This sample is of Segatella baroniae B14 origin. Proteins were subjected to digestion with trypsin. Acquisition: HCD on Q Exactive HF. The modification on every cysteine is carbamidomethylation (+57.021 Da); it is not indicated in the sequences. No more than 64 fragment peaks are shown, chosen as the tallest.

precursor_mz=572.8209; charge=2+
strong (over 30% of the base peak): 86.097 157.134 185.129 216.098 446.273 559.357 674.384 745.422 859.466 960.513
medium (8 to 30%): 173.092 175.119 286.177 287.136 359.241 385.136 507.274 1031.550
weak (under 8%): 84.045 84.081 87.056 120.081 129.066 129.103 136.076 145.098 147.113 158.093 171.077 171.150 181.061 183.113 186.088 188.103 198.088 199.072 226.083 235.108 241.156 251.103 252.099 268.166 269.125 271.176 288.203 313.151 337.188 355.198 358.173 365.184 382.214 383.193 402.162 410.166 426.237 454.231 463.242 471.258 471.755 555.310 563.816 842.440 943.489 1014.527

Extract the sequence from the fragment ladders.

The precursor ion (m/z 572.8209, charge 2+) has a neutral mass of 1143.627 Da.

The y series goes from the C-terminus, and its starting value is water plus a proton (19.018):
y1 175.119: +156.101 = R
y2 288.203: +113.084 = L/I
y3 359.241: +71.038 = A
y4 446.273: +87.032 = S
y5 559.357: +113.084 = L/I
y6 674.384: +115.027 = D
y7 745.422: +71.038 = A
y8 859.466: +114.044 = N
y9 960.513: +101.047 = T
y10 1031.550: +71.037 = A
Gap from the last y ion to MH+: 113.08 = L/I

b series from the N-terminal end, starting value H+ (1.007):
b2 185.129: +184.122 = possibly A + L/I
b3 286.177: +101.048 = T
b5 471.258: +185.081 = possibly A + N, or G + Q

The spectrum matches LATNADLSAIR, whose calculated mass is 1143.625 Da. The steps do not tell L from I, so the letters chosen there are not shown by the ladders.

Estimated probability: 0.99
Fragment matches:
y1	175.119
y2	288.203
y3	359.241
y4	446.273
y5	559.357
y6	674.384
y7	745.422
y8	859.466
y9	960.513
y10	1031.550
b2	185.129
b3	286.177
b5	471.258
y1-NH3	158.093
y2-NH3	271.176
y8-NH3	842.440
y9-NH3	943.489
y9-H2O^2	471.755
y10-NH3	1014.527
y10-H2O^2	507.274
b3-H2O	268.166
b4-NH3	383.193
b5-NH3	454.231
a2	157.134
precursor-H2O^2	563.816
AT-CO internal	145.098
AT internal	173.092
NA internal	186.088
TN-CO internal	188.103
TN-H2O internal	198.088
TN internal	216.098
ATN-H2O internal	269.125
ATN internal	287.136
ATNA internal	358.173
TNAD internal	402.162
immonium L/I	86.097
immonium N	87.056